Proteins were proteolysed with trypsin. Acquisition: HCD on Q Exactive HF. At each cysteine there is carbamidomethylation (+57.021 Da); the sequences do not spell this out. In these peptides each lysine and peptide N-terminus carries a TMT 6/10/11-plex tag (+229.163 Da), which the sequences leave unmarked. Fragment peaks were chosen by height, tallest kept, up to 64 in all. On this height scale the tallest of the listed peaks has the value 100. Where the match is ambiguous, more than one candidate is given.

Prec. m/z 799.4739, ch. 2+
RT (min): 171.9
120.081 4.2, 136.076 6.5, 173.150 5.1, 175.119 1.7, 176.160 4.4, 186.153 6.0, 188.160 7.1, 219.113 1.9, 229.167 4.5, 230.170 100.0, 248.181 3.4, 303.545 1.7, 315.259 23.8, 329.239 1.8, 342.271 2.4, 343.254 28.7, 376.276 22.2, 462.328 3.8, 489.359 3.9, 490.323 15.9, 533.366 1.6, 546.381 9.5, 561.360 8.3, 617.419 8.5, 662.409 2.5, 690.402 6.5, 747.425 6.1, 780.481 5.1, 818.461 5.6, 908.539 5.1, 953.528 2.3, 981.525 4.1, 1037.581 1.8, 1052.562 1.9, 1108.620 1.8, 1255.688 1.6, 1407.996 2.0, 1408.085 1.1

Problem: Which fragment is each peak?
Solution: y1+ 376.276; y2+ 489.359; y3+ 546.381; y4+ 617.419; y5+ 780.481; y7+ 908.539; y8+ 1037.581; y9+ 1108.620; y10+ 1255.688; b1+ 343.254; b2+ 490.323; b3+ 561.360; b4+ 690.402; b5+ 747.425; b6+ 818.461; b7+ 981.525; b8+ 1052.562; a1+ 315.259; a2+ 462.328; a3+ 533.366; a4+ 662.409; a7+ 953.528; internal FA 219.113; imm(F) 120.081; imm(Y) 136.076; intact tag 230.170

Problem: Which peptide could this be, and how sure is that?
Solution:
1. IFAEGAYAGLK 0.99

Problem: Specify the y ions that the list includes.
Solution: y1, y2, y3, y4, y5, y7, y8, y9 and y10.